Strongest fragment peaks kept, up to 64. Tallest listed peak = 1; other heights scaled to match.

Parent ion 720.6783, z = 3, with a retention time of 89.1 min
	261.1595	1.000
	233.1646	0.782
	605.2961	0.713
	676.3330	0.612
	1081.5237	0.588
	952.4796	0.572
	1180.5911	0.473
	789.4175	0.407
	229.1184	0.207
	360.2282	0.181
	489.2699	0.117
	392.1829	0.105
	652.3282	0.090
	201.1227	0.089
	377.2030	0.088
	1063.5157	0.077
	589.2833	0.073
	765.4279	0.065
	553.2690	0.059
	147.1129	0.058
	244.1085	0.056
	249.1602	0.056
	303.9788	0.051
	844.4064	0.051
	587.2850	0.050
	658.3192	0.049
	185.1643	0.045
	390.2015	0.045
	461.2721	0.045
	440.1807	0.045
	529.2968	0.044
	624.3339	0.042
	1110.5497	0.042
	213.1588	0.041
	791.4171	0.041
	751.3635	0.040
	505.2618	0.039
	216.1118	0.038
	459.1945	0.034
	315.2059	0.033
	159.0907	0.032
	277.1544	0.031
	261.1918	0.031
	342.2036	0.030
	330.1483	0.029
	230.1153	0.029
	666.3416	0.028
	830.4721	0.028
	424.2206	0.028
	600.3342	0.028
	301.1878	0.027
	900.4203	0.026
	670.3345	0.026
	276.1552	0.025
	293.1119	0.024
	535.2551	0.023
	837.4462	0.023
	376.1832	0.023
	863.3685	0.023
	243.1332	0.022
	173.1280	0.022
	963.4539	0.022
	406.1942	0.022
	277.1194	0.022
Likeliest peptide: GWTQWYDLTEDGTRPHVV
Certainty: 70%
Close rivals: something unlisted - 30%
Peak labels: 765.4279 -> y7 | 505.2618 -> y9++ | 1110.5497 -> y10 | 751.3635 -> y13++ | 844.4064 -> y14++ | 244.1085 -> b2 | 216.1118 -> a2 | 159.0907 -> immonium W

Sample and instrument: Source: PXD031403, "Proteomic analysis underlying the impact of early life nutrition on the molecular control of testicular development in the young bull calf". The specimen is from Bos taurus. Holstein bull calves were fed a high or moderate plane of nutrition for the first 12 weeks of life. Testes parenchyma proteomes were compared to see how early life nutrition affects testicular development. Protease: trypsin. Fragmentation by HCD; spectra measured on Q Exactive.